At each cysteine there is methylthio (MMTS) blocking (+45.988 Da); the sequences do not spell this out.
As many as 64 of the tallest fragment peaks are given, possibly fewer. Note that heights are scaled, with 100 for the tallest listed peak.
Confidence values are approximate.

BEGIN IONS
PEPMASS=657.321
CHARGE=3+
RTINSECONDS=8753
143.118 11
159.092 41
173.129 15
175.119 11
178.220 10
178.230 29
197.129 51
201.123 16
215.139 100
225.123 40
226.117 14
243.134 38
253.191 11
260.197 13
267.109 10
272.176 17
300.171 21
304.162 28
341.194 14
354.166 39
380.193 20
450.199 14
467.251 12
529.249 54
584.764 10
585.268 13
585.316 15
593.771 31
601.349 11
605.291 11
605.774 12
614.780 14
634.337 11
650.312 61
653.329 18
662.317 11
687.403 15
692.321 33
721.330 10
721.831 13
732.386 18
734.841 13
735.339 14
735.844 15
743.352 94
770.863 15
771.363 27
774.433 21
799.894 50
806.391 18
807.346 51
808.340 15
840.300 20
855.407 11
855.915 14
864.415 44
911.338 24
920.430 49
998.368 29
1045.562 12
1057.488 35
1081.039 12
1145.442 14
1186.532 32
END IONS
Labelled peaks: a2 = 215.139, y12^2 = 743.352, y11^2 = 650.312, y9^2 = 529.249, y7 = 807.346, y13^2 = 799.894, y8 = 920.430, y14^2 = 864.415, W immonium = 159.092, b2-H2O = 225.123, b3-H2O = 354.166, b2 = 243.134, y9 = 1057.488, y6 = 692.321, y10 = 1186.532, y10^2 = 593.771, y2 = 304.162, internal LW = 300.171, internal LEH = 380.193, b5-H2O = 653.329, internal LW-CO = 272.176, y12-NH3^2 2nd isotope = 735.844, y14-H2O^2 isotope = 855.915, y12-NH3^2 isotope = 735.339, y12-NH3^2 = 734.841, y10-H2O^2 isotope = 585.268, b4-H2O = 467.251, y1 = 175.119, y5 = 605.291, y14-H2O^2 = 855.407, y10-H2O^2 = 584.764, internal EH = 267.109
Possible sequences: {"ELELWLEHLDSTAEER": 0.99}
Mods: none | Chemical formula: C86H132N22O31 | Calculated mass: 1968.9429 Da | Protein: Nucleolar pre-ribosomal-associated protein 1 (Urb1, Q571H0) | Organism: Mus musculus | Residues whose order the peaks leave open: E1-L2, T12-E14

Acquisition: The sample derives from Mus musculus. Conditions of this sample: strain: TSGFP trophoblast stem cell line; material: trophoblast stem cells; genotype: Tbl1x-3xFlag overexpression; treatment: PD0325901; dose: 3 µM; extract: anti-FLAG co-immunoprecipitation of nuclear extract, on-bead digest; method: Orbitrap Fusion Lumos. The peptides result from digestion with trypsin. The spectra were recorded with HCD fragmentation.